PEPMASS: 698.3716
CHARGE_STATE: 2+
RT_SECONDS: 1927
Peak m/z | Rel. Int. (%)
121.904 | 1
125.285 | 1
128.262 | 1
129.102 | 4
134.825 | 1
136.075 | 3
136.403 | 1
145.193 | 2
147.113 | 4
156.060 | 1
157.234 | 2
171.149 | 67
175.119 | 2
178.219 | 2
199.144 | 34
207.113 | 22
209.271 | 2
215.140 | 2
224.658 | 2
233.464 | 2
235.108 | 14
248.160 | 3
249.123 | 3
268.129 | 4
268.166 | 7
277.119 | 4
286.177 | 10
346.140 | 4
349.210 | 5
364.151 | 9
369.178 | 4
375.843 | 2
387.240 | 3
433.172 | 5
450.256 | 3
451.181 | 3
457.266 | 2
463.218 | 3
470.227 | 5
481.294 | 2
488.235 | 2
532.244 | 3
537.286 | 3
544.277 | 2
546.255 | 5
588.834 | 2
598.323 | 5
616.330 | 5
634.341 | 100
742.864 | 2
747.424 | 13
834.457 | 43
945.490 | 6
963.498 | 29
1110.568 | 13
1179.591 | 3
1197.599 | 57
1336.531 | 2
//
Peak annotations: y1 +K 147.11, y2 +T 248.16, y3 +T 349.21, y4 +T 450.26, y5 +S 537.29, y6 +P 634.34, y7 +L 747.42, y8 +S 834.46, y9 +E 963.50, y10 +F 1110.57, y11 +S 1197.60, b2 +VV 199.14, b3 +S 286.18, y1-H2O 129.10, y6-H2O 616.33, y9-H2O 945.49, y11-H2O 1179.59, b3-H2O 268.17, b5-H2O 544.28, a2 171.15, int(SF-CO) 207.11, int(SF) 235.11, int(FE-CO) 249.12, int(FE) 277.12, int(SFE-H2O) 346.14, int(SFE) 364.15, int(SFES) 451.18, int(VSFE) 463.22, int(PSTTT) 488.24
Putative peptide: VVSFESLPSTTTK [99%]
Calculated monoisotopic mass: 1394.7293 Da | Precursor mass error: -0.5 ppm | Bond coverage: 11 of 12 | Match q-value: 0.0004 | Organism: Flavobacterium johnsoniae | Precursor neutral mass: 1394.729 Da

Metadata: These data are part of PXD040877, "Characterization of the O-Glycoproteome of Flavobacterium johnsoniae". Biological source: Flavobacterium johnsoniae UW101. Conditions of this sample: strain: UW101; extract: SDS-PAGE gel bands, trypsin digest. Digestion was done with trypsin. Source instrument: Orbitrap Fusion Lumos.